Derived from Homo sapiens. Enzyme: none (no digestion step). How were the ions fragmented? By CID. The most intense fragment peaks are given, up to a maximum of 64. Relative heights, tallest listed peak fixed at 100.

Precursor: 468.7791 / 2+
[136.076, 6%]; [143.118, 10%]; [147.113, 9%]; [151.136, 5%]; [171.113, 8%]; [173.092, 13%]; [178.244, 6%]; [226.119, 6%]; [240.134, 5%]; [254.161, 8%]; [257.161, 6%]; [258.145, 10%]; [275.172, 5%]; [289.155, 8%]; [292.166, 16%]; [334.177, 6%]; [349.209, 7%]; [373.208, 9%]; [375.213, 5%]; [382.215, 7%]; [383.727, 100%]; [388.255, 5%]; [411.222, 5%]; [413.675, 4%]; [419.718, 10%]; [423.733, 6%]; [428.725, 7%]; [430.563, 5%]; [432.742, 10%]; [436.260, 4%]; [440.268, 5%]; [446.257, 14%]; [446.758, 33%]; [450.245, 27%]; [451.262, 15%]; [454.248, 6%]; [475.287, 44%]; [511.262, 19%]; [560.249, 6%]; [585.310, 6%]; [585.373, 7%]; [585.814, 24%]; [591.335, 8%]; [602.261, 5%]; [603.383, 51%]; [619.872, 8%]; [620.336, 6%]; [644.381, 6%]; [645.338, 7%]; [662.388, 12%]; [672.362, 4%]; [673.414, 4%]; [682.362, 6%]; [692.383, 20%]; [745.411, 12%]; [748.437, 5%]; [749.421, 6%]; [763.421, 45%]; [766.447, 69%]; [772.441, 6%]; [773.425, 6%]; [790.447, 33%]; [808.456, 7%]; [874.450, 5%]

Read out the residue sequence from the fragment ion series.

Precursor m/z 468.7791, charge 2+, neutral mass 935.544 Da.

y-ion ladder, read starting at the C-terminus, from H2O plus a proton (19.018):
y1 147.113: +128.095 = K
y2 275.172: +128.059 = Q
y3 388.255: +113.083 = L/I
y4 475.287: +87.032 = S
y5 603.383: +128.096 = K
y6 766.447: +163.064 = Y
From the final y ion to the whole peptide (MH+): 170.10 = possibly A + V, or G + L/I (order not shown)

For the b series, read from the N-terminus and start from a proton (1.007):
b2 171.113: +170.106 = possibly A + V, or G + L/I (order not shown)
b3 334.177: +163.064 = Y
b? 662.388: +328.211 = a stretch of undetermined residues
b? 790.447: +128.059 = Q
Difference between MH+ less water and the last b ion: 128.09 = K

Reading, N- to C-terminus: <gap 170.106>YKSLQK (unresolved stretches are given as masses). L = Leu or Ile.

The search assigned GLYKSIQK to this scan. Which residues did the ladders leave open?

Gap 170.106 -> GL (170.106)
Total: 935.544 Da calculated, 935.544 Da from the precursor.

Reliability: 99%
Identified fragments:
ion	m/z
y6++	383.727
y6	766.447
y5	603.383
y4	475.287
b7	790.447
int. YK	292.166
b6	662.388
a2	143.118
y2-NH3	258.145
y1	147.113
b2	171.113
y5-H2O	585.373
b7-NH3	773.425
b7-H2O	772.441
immonium Y	136.076
y6-NH3	749.421
b3	334.177
y2-H2O	257.161
b6-H2O	644.381
y2	275.172
y7++	440.268
y6-H2O	748.437
y6-NH3++	375.213
y3	388.255